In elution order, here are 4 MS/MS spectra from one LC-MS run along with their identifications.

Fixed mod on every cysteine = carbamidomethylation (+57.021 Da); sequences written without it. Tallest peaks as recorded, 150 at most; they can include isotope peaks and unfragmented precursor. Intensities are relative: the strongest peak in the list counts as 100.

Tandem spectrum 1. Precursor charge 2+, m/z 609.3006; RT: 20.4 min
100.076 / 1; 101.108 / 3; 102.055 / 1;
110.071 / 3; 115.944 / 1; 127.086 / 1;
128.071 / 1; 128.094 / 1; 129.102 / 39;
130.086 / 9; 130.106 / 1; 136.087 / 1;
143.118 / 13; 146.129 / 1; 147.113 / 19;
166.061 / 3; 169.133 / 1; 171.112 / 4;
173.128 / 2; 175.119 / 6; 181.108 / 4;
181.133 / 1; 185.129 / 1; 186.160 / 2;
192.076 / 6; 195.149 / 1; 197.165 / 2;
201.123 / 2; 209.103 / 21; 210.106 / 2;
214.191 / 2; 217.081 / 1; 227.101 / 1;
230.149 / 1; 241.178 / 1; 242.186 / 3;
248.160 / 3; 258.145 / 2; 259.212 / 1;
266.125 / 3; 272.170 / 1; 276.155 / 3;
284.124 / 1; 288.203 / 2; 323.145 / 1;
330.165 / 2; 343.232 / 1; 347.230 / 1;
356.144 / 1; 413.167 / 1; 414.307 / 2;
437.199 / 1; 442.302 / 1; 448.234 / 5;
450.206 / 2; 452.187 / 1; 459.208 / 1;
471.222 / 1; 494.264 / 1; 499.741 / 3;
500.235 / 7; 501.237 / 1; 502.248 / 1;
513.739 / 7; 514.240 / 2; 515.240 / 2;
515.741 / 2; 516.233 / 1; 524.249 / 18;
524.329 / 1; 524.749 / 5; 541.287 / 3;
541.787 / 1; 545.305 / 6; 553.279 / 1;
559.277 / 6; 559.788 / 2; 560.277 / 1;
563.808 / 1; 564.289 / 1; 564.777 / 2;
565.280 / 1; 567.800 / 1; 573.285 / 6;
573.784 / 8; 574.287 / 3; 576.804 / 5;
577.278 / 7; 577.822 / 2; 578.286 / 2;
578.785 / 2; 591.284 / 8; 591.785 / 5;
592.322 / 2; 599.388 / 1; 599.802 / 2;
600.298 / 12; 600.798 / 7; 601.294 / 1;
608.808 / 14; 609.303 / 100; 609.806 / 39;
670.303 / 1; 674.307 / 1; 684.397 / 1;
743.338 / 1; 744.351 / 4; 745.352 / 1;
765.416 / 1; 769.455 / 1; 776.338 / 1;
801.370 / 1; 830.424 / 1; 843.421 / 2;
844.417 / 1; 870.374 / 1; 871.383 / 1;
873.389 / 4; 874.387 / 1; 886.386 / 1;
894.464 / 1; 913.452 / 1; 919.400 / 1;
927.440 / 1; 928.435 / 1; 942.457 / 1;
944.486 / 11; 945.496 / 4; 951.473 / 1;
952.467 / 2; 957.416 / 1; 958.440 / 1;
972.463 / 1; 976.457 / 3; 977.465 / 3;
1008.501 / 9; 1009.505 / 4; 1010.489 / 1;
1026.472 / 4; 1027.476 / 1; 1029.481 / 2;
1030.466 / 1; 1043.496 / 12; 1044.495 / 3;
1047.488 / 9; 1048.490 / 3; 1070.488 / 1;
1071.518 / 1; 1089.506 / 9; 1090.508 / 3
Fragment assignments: 147.113 -> y(1) +K; 248.160 -> y(2) +T; 347.230 -> y(3) +V; 494.264 -> y(4) +M[Oxidation]; 765.416 -> y(7) +ASI; 894.464 -> y(8) +E; 951.473 -> y(9) +G; 1008.501 -> y(10) +G; 573.285 -> y(11)(2+) +H; 209.103 -> b(2) +AH; 266.125 -> b(3) +G; 323.145 -> b(4) +G; 452.187 -> b(5) +E; 870.374 -> b(9); 1070.488 -> b(11) +VT; 129.102 -> y(1)-H2O; 130.086 -> y(1)-NH3; 230.149 -> y(2)-H2O; 541.287 -> y(11)-CH4SO(2+); 181.108 -> a(2); 576.804 -> p-CH4SO(2+); 599.802 -> p-H2O(2+); 101.108 -> imm K; 102.055 -> imm E; 110.071 -> imm H; 130.106 -> y(1)-H2O isotope; 210.106 -> b(2) isotope; 541.787 -> y(11)-CH4SO(2+) isotope; 573.784 -> y(11)(2+) isotope; 574.287 -> y(11)(2+) 2nd isotope; 600.298 -> p-H2O(2+) isotope; 600.798 -> p-H2O(2+) 2nd isotope; 601.294 -> p-H2O(2+) 3rd isotope; 871.383 -> b(9) isotope; 1009.505 -> y(10) isotope
Peptide: AHGGEASIM[Oxidation]VTK picked at isotope +1
Est. probability: 90%
Cleavages seen: 9 of 11; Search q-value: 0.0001; Protein's organism: Marchantia polymorpha

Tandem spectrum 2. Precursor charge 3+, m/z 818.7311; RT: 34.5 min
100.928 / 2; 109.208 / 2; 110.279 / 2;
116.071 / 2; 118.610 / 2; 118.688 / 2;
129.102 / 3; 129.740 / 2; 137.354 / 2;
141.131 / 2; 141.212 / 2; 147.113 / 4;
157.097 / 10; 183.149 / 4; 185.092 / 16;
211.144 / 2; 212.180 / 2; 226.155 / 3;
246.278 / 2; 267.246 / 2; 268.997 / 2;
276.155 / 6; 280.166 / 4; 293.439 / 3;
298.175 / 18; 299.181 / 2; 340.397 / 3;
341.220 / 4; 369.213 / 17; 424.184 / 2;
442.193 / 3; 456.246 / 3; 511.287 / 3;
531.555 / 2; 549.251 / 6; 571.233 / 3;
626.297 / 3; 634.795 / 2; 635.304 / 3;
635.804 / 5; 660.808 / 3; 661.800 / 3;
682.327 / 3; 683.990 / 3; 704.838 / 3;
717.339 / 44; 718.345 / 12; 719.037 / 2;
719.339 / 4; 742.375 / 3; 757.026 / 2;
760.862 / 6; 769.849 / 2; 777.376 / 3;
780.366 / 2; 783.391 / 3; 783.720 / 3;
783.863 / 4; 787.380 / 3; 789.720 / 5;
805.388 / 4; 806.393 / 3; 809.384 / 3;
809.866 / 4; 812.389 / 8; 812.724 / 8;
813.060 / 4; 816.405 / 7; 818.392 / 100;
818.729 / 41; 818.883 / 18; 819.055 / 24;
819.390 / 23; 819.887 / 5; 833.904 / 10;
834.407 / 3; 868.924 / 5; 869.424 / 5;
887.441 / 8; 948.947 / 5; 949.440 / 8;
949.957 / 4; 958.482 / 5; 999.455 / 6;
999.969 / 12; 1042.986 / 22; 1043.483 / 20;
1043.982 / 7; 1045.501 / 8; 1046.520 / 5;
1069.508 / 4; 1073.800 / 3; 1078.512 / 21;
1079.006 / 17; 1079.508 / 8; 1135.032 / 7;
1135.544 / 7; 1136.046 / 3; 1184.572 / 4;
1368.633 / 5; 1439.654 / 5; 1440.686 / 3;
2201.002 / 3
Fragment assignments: 147.113 -> y(1) +K; 276.155 -> y(2) +E; 549.251 -> y(5) +GSE; 717.339 -> y(7) +PA; 816.405 -> y(8) +V; 887.441 -> y(9) +A; 958.482 -> y(10) +A; 1045.501 -> y(11) +S; 635.304 -> y(13)(2+) +SH; 805.388 -> y(16)(2+) +PKD; 833.904 -> y(17)(2+) +G; 948.947 -> y(19)(2+) +TE; 1042.986 -> y(21)(2+) +ST; 1078.512 -> y(22)(2+) +A; 719.339 -> y(22)(3+); 185.092 -> b(2) +SP; 298.175 -> b(3) +I; 369.213 -> b(4) +A; 456.246 -> b(5) +S; 787.380 -> b(8) +TTE; 1184.572 -> b(12); 704.838 -> b(14)(2+) +SH; 783.863 -> b(16)(2+) +SA; 868.924 -> b(18)(2+) +AV; 129.102 -> y(1)-H2O; 626.297 -> y(13)-H2O(2+); 1069.508 -> y(22)-H2O(2+); 280.166 -> b(3)-H2O; 157.097 -> a(2); 812.389 -> p-H2O(3+); 818.392 -> p(3+); 183.149 -> PI-CO internal; 211.144 -> PI internal; 226.155 -> PK internal; 442.193 -> PAGSE internal; 571.233 -> PAGSEE internal; 299.181 -> b(3) isotope; 635.804 -> y(13)(2+) isotope; 718.345 -> y(7) isotope; 812.724 -> p-H2O(3+) isotope; 813.060 -> p-H2O(3+) 2nd isotope; 818.729 -> p(3+) isotope; 834.407 -> y(17)(2+) isotope; 869.424 -> b(18)(2+) isotope; 1043.483 -> y(21)(2+) isotope; 1043.982 -> y(21)(2+) 2nd isotope; 1079.006 -> y(22)(2+) isotope; 1079.508 -> y(22)(2+) 2nd isotope
Peptide: SPIASTTEGPKDSHSAAVPAGSEEK picked at isotope +1
Est. probability: 99%
Cleavages seen: 16 of 24; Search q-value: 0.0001; Protein's organism: Marchantia polymorpha

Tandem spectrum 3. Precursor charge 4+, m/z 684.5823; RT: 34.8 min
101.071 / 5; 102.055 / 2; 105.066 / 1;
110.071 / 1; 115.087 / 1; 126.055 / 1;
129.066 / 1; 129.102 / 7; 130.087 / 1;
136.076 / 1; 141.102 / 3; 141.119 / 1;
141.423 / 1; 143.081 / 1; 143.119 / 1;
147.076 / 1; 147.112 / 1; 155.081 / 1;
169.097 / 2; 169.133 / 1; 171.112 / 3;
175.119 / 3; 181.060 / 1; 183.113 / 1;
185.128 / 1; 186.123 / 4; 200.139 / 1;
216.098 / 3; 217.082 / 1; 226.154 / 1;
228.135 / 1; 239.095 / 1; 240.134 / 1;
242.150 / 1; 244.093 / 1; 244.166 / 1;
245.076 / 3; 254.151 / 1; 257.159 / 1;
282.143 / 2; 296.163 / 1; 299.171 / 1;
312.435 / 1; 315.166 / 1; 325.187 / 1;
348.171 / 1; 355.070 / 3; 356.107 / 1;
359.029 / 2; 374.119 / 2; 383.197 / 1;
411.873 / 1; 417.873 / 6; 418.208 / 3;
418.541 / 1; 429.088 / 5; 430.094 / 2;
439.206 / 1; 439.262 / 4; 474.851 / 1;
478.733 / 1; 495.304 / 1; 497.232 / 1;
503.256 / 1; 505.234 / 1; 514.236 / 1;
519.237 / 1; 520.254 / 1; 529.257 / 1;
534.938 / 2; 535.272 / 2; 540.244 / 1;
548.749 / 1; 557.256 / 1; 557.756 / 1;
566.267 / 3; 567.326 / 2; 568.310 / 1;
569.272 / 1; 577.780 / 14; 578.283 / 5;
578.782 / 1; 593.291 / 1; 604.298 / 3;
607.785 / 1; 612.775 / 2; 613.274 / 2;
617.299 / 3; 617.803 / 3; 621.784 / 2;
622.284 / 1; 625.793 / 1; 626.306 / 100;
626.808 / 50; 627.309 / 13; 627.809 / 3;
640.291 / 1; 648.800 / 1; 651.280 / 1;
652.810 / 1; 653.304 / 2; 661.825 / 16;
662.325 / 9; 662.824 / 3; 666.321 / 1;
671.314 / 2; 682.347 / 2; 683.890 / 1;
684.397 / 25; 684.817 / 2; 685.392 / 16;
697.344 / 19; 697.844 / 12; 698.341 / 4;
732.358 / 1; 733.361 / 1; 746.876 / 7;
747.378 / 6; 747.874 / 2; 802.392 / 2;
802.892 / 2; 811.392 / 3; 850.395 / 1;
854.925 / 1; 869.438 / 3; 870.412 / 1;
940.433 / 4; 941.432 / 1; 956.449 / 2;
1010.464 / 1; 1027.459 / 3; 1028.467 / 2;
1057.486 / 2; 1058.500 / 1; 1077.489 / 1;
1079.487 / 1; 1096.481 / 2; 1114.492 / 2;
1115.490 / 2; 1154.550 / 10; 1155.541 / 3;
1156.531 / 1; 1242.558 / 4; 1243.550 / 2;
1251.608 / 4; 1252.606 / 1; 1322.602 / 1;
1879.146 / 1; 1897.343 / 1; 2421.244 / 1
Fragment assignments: 175.119 -> y(1) +R; 503.256 -> y(4) +QAE; 604.298 -> y(5) +T; 732.358 -> y(6) +Q; 956.449 -> y(8) +SH; 478.733 -> y(8)(2+); 1057.486 -> y(9) +T; 529.257 -> y(9)(2+); 1154.550 -> y(10) +P; 577.780 -> y(10)(2+); 1251.608 -> y(11) +P; 626.306 -> y(11)(2+); 417.873 -> y(11)(3+); 661.825 -> y(12)(2+) +A; 697.344 -> y(13)(2+) +A; 746.876 -> y(14)(2+) +V; 850.395 -> y(24)(3+); 186.123 -> b(2) +GK; 439.262 -> b(5) +GPV; 567.326 -> b(6) +Q; 682.347 -> b(7) +D; 811.392 -> b(8) +E; 940.433 -> b(9) +E; 1027.459 -> b(10) +S; 514.236 -> b(10)(2+); 1114.492 -> b(11) +S; 557.756 -> b(11)(2+); 1242.558 -> b(12) +Q; 621.784 -> b(12)(2+); 671.314 -> b(13)(2+) +V; 520.254 -> y(9)-H2O(2+); 569.272 -> y(10)-NH3(2+); 617.299 -> y(11)-H2O(2+); 617.803 -> y(11)-NH3(2+); 652.810 -> y(12)-H2O(2+); 653.304 -> y(12)-NH3(2+); 802.392 -> y(15)-NH3(2+); 169.097 -> b(2)-NH3; 505.234 -> b(10)-H2O(2+); 1096.481 -> b(11)-H2O; 548.749 -> b(11)-H2O(2+); 612.775 -> b(12)-H2O(2+); 115.087 -> AA-CO internal; 143.081 -> AA internal; 143.119 -> VA-CO internal; 155.081 -> GP internal; 171.112 -> VA internal; 200.139 -> VQ-CO internal; 216.098 -> SQ internal; 217.082 -> ES internal; 228.135 -> VQ internal; 240.134 -> AAP internal; 242.150 -> VAA internal; 244.093 -> QD internal; 245.076 -> DE internal; 254.151 -> GPV internal; 299.171 -> QVA internal; 315.166 -> SQV internal; 325.187 -> PVQ internal; 356.107 -> DEE-H2O internal; 374.119 -> DEE internal; 101.071 -> imm Q; 102.055 -> imm E; 110.071 -> imm H; 418.208 -> y(11)(3+) isotope; 418.541 -> y(11)(3+) 2nd isotope; 578.283 -> y(10)(2+) isotope; 578.782 -> y(10)(2+) 2nd isotope; 613.274 -> b(12)-H2O(2+) isotope; 622.284 -> b(12)(2+) isotope; 626.808 -> y(11)(2+) isotope; 627.309 -> y(11)(2+) 2nd isotope; 627.809 -> y(11)(2+) 3rd isotope; 662.325 -> y(12)(2+) isotope; 662.824 -> y(12)(2+) 2nd isotope; 697.844 -> y(13)(2+) isotope; 698.341 -> y(13)(2+) 2nd isotope; 733.361 -> y(6) isotope; 747.378 -> y(14)(2+) isotope; 747.874 -> y(14)(2+) 2nd isotope; 802.892 -> y(15)-NH3(2+) isotope; 941.432 -> b(9) isotope; 1028.467 -> b(10) isotope; 1115.490 -> b(11) isotope; 1252.606 -> y(11) isotope
Peptide: GKGPVQDEESSQVAAPPTSHQTQAER picked at isotope +1
Est. probability: 99%
Cleavages seen: 19 of 25; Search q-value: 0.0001; Protein's organism: Marchantia polymorpha

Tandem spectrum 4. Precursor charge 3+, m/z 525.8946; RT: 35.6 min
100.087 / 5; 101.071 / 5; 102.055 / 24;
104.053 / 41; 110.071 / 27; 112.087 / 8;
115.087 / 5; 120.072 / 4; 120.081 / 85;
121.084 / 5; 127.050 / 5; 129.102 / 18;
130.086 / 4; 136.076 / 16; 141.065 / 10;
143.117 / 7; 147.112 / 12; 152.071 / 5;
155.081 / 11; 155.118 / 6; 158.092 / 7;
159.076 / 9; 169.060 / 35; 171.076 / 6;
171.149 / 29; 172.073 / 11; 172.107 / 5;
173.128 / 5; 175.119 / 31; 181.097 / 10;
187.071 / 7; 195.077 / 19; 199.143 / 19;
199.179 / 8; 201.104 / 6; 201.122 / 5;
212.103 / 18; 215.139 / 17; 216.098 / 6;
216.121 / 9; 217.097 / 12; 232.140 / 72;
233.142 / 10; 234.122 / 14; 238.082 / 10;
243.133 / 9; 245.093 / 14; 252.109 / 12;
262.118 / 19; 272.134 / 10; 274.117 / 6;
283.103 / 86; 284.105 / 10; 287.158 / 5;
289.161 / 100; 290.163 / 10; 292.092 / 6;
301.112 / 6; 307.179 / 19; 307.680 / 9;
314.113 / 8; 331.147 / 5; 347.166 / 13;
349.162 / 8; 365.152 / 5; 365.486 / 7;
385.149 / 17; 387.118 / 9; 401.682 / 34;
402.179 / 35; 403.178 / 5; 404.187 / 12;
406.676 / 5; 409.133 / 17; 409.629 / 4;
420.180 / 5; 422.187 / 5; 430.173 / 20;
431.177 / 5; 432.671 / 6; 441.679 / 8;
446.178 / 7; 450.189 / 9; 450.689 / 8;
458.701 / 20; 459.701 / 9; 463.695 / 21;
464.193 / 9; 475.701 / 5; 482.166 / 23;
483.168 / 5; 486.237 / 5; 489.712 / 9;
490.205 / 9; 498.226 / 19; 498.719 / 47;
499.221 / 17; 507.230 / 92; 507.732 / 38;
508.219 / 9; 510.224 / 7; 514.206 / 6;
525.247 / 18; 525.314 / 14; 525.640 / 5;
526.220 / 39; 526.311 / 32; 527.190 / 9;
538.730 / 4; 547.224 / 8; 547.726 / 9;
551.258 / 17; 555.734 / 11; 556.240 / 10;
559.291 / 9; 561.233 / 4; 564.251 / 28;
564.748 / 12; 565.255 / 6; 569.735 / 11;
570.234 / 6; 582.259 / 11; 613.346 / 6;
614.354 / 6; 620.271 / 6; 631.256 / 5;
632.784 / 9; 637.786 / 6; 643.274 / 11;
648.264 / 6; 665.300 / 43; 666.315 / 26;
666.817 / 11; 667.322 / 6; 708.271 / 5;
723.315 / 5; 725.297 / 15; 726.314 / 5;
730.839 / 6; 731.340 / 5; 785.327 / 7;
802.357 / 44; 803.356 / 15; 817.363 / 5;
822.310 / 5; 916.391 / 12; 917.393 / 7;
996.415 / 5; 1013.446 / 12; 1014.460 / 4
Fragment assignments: 175.119 -> y(1) +R; 289.161 -> y(2) +N; 404.187 -> y(3) +D; 551.258 -> y(4) +F; 665.300 -> y(5) +N; 802.357 -> y(6) +H; 401.682 -> y(6)(2+); 916.391 -> y(7) +N; 458.701 -> y(7)(2+); 1013.446 -> y(8) +P; 507.230 -> y(8)(2+); 564.251 -> y(9)(2+) +N; 637.786 -> y(10)(2+) +F; 723.315 -> y(12)(2+) +GN; 187.071 -> b(2) +EG; 301.112 -> b(3) +N; 158.092 -> y(1)-NH3; 272.134 -> y(2)-NH3; 648.264 -> y(5)-NH3; 785.327 -> y(6)-NH3; 450.189 -> y(7)-NH3(2+); 996.415 -> y(8)-NH3; 498.226 -> y(8)-H2O(2+); 498.719 -> y(8)-NH3(2+); 555.734 -> y(9)-NH3(2+); 169.060 -> b(2)-H2O; 283.103 -> b(3)-H2O; 430.173 -> b(4)-H2O; 102.055 -> a(1); 159.076 -> a(2); 172.073 -> GN internal; 212.103 -> NP internal; 234.122 -> NF-CO internal; 252.109 -> NH internal; 262.118 -> NF internal; 349.162 -> PNH internal; 514.206 -> HNFD internal; 725.297 -> PNHNFD internal; 110.071 -> imm H; 112.087 -> imm R-NH3; 120.081 -> imm F; 121.084 -> imm F isotope; 284.105 -> b(3)-H2O isotope; 290.163 -> y(2) isotope; 431.177 -> b(4)-H2O isotope; 450.689 -> y(7)-NH3(2+) isotope; 499.221 -> y(8)-NH3(2+) isotope; 507.732 -> y(8)(2+) isotope; 556.240 -> y(9)-NH3(2+) isotope; 564.748 -> y(9)(2+) isotope; 803.356 -> y(6) isotope; 917.393 -> y(7) isotope
Peptide: EGNFNPNHNFDNR picked at isotope +1
Est. probability: 99%
Cleavages seen: 12 of 12; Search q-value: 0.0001

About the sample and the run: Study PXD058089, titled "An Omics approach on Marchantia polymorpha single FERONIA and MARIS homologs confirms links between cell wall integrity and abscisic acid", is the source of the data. Organism(s): Marchantia polymorpha. Recorded for this sample: run type: fraction series; material: thallus with rhizoids; pooled conditions: Tak-1, Tak-2, Mpfer-1, Mpmri-1; extract: strong cation exchange fractionation; fraction: SCX fraction 7. Digestion enzyme: trypsin. Peptides were fragmented with HCD and the spectra were recorded on Q Exactive Plus.